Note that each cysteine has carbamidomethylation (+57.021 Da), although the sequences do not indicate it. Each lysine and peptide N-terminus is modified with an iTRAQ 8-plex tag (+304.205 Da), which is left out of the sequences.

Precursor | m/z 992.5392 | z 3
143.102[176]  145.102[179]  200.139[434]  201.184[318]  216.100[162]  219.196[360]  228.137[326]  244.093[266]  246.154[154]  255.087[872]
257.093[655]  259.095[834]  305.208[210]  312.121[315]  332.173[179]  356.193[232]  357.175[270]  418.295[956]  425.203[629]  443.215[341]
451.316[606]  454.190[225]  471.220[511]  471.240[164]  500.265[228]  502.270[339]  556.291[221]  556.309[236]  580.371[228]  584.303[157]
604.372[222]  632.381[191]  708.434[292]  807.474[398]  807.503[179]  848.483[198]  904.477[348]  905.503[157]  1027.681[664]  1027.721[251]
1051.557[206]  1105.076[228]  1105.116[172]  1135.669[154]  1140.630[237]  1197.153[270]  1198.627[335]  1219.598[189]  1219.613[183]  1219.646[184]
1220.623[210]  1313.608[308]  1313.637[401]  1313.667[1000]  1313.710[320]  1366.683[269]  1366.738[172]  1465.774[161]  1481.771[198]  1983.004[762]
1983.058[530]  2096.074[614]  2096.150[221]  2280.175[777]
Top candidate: LVDTN[Deamidated]GAGDAFVGGFLSQLVQEK selected as M+1
Chance of being right: 60%
Neutral mass: 2974.596 Da (M+1 peak)
Matched peaks:
418.295 → b1
451.316 → y1
580.371 → y2
632.381 → b3
807.474 → y4
848.483 → b5
905.503 → b6
1135.669 → y7
1219.613 → b10
1220.623 → y21-H2O++
1366.683 → b11
1465.774 → b12

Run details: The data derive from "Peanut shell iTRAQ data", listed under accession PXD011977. Sample source (organism): Arachis hypogaea. Conditions of this sample: run type: fraction series; material: shell; extract: high-pH reversed-phase peptide fraction; itraq channels: mixed treatment conditions. The digestion used trypsin. Tandem mass spectra were obtained on TripleTOF 5600.